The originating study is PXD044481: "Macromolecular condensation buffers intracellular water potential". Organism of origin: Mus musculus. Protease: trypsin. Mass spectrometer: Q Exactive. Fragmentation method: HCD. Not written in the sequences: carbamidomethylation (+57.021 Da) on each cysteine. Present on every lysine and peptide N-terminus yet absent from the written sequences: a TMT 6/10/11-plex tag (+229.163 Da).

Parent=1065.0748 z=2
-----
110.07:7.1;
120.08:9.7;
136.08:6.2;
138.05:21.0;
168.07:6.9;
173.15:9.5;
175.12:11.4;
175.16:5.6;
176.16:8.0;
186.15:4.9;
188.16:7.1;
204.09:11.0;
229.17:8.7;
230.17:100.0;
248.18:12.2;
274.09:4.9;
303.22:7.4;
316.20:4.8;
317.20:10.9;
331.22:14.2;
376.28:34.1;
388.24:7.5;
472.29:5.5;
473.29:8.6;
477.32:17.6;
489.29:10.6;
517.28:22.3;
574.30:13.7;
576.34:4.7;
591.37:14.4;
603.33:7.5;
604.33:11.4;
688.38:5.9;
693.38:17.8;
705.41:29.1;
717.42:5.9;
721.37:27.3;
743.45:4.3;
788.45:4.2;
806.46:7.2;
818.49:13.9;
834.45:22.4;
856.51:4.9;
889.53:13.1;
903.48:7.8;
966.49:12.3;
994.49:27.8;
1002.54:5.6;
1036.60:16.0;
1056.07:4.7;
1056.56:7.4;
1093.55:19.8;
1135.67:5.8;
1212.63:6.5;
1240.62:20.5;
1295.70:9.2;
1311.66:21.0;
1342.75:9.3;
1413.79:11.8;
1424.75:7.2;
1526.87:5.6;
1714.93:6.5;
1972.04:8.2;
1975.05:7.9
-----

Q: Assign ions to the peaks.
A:
y(1) 376.28
y(2) 477.32
y(3) 591.37
y(4) 705.41
y(5) 818.49
y(6) 889.53
y(7) 1036.60
y(8) 1135.67
y(9) 1295.70
b(1) 331.22
b(2) 388.24
b(3) 517.28
b(4) 574.30
b(5) 721.37
b(6) 834.45
b(7) 994.49
b(8) 1093.55
b(9) 1240.62
b(10) 1311.66
b(11) 1424.75
y(4)-17 688.38
a(1) 303.22
a(3) 489.29
a(5) 693.38
a(6) 806.46
a(7) 966.49
a(9) 1212.63
precursor-18^2 1056.07
precursor-17^2 1056.56
immonium F 120.08
cleaved tag 230.17

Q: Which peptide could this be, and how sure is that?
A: {"TGEGFLCVFAINNTK": 0.99}
Another precursor seems to contribute: SVGMIAGGTGITPMLQVIR, charge 2, m/z 1065.60; its peaks: y(1) 175.12, b(3) 473.29, b(4) 604.33, b(5) 717.42, b(6) 788.45, y(7) 856.51, y(13) 1342.75, y(14) 1413.79, y(15) 1526.87, y(17) 1714.93